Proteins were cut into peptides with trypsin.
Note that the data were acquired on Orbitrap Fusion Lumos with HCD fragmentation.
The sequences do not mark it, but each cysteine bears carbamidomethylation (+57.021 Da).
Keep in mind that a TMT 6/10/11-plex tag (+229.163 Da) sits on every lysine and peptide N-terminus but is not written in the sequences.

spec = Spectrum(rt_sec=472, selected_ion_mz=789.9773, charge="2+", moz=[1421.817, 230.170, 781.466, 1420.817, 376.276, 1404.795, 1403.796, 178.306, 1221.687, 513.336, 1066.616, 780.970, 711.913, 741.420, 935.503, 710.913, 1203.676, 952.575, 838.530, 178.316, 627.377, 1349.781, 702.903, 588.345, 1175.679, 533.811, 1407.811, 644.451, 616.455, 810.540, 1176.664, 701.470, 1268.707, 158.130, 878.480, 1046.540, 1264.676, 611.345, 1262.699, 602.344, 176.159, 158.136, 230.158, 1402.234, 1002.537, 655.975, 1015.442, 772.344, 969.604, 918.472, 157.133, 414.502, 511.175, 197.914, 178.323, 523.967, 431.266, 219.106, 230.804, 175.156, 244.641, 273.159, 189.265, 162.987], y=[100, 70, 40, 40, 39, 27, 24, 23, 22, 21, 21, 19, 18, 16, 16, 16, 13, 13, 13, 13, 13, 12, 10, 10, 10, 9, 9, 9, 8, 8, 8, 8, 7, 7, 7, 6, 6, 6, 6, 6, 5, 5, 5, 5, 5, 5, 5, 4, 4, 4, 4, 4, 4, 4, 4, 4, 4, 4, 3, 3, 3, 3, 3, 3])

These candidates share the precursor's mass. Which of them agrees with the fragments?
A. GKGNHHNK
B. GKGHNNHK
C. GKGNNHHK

Option B.

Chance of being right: 99%
Marked peaks:
mz,ion
230.170,whole tag
781.466,precursor-17^2
376.276,y1
513.336,y2
1066.616,b6
780.970,precursor-18^2
741.420,y4
935.503,y6
1203.676,b7
952.575,b5
838.530,b4
627.377,y3
1175.679,a7
533.811,b6^2
644.451,b2
616.455,a2
810.540,a4
701.470,b3
878.480,y5
602.344,b7^2
918.472,y6-17